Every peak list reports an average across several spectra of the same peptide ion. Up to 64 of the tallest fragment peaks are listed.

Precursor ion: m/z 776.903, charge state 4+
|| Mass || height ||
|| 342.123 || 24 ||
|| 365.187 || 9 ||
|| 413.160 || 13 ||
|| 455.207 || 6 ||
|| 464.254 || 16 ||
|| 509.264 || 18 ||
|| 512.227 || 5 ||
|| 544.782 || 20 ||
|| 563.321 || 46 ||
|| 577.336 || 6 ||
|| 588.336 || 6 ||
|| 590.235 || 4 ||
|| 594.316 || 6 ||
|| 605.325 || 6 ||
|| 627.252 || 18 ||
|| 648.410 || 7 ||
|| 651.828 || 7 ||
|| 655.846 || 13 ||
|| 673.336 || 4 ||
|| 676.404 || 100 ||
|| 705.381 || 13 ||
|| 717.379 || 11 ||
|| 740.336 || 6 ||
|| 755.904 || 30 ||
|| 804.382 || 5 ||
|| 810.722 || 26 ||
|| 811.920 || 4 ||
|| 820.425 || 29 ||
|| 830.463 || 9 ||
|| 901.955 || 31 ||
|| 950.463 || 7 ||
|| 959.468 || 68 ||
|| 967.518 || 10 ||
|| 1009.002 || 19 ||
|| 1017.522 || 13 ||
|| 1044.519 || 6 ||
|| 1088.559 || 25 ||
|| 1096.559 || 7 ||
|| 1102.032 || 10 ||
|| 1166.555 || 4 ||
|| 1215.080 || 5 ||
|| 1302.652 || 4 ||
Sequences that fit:
1) VHQVVLPEDAVDYETVTLEHIESNIVR (0.99)
Calculated monoisotopic mass: 3103.5826 Da | Share of listed intensity explained: 92% | Bond coverage: 20 of 26 | Order not shown by the fragments: V1-Q3, S23-R27
Identified fragments: 588.336 y5; 717.379 y6; 830.463 y7; 967.518 y8; 1096.559 y9; 605.325 y10++; 655.846 y11++; 705.381 y12++; 755.904 y13++; 820.425 y14++; 901.955 y15++; 959.468 y16++; 1009.002 y17++; 1044.519 y18++; 1102.032 y19++; 1166.555 y20++; 1215.080 y21++; 365.187 b3; 464.254 b4; 563.321 b5; 676.404 b6; 1017.522 b9; 509.264 b9++; 1088.559 b10; 544.782 b10++; 594.316 b11++; 1302.652 b12; 651.828 b12++; 950.463 y16-H2O++; 648.410 a6; 342.123 PED internal; 413.160 PEDA internal; 455.207 LPED internal; 512.227 PEDAV internal; 627.252 PEDAVD internal

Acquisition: The sample material stems from Zea mays. Dissociation method: CID.